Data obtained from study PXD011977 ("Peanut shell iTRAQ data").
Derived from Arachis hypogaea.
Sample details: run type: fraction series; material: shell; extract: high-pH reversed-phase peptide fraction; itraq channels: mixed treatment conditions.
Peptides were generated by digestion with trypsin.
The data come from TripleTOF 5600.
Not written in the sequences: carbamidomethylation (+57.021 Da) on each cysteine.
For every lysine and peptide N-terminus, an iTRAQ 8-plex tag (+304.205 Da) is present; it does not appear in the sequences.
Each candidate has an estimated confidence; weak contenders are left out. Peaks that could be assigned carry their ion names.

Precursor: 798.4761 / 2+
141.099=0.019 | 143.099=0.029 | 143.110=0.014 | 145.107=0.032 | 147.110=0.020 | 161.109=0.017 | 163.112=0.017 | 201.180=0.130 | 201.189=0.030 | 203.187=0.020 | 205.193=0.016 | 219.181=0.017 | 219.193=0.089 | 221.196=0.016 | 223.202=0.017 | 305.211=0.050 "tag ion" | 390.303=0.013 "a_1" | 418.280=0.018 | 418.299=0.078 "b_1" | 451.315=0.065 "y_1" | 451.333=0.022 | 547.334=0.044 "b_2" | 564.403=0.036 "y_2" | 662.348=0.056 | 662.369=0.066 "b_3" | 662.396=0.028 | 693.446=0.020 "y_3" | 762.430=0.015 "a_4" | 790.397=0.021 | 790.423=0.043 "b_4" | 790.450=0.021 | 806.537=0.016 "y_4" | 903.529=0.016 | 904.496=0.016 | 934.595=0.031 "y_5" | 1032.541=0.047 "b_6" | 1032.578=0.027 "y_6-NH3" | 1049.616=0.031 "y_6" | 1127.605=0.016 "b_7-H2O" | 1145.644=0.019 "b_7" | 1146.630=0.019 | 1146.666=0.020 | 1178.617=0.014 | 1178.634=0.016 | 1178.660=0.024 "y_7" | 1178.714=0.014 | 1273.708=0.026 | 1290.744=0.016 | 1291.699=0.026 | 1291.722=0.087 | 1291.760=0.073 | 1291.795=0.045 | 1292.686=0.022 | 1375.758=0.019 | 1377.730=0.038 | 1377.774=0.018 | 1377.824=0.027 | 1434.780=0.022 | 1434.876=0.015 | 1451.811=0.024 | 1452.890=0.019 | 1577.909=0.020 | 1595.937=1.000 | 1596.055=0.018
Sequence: LEDQLELK [confident]
Modified residues: only the fixed ones; Precursor mass error: -0.9 ppm